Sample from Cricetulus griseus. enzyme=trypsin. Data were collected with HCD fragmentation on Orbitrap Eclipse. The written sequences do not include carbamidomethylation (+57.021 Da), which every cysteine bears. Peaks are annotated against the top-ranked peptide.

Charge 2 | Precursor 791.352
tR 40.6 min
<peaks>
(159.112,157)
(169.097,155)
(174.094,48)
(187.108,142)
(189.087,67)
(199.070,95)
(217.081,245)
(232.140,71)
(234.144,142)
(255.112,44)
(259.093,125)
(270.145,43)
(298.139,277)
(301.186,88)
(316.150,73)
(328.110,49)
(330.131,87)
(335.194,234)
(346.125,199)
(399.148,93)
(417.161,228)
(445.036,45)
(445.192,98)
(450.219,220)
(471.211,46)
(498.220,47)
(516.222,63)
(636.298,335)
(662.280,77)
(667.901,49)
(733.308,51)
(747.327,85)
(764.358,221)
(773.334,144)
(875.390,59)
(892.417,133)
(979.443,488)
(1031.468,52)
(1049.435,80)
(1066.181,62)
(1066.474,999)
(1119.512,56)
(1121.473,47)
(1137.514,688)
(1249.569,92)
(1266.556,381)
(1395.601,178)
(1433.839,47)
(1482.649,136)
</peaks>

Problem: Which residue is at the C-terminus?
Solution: K = lysine.

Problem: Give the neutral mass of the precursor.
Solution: Subtract 1.00728 from the m/z and multiply the result by 2: 1580.689 Da.

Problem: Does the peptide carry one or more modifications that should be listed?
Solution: Modifications to report: none.

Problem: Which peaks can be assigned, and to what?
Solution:
  234.144 y(2)
  335.194 y(3)
  450.219 y(4)
  636.298 y(5)
  764.358 y(6)
  892.417 y(7)
  979.443 y(8)
  1066.474 y(9)
  1137.514 y(10)
  1266.556 y(11)
  1395.601 y(12)
  1482.649 y(13)
  187.108 b(2)
  316.150 b(3)
  445.192 b(4)
  516.222 b(5)
  747.327 y(6)-NH3
  875.390 y(7)-NH3
  1119.512 y(10)-H2O
  733.308 y(13)-NH3++
  169.097 b(2)-H2O
  298.139 b(3)-H2O
  498.220 b(5)-H2O
  159.112 a(2)
  189.087 internal-TS
  199.070 internal-SE-H2O
  217.081 internal-SE
  259.093 internal-EE
  330.131 internal-EEA
  346.125 internal-SEE
  417.161 internal-SEEA

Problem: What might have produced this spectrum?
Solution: VSEEASSQQWDTSK (prob. 0.99)

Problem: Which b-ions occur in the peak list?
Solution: b2, b3, b4 and b5.

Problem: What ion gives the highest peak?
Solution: m/z 1066.474 is y(9): the last 9 residues (SSQQWDTSK), charge 1+.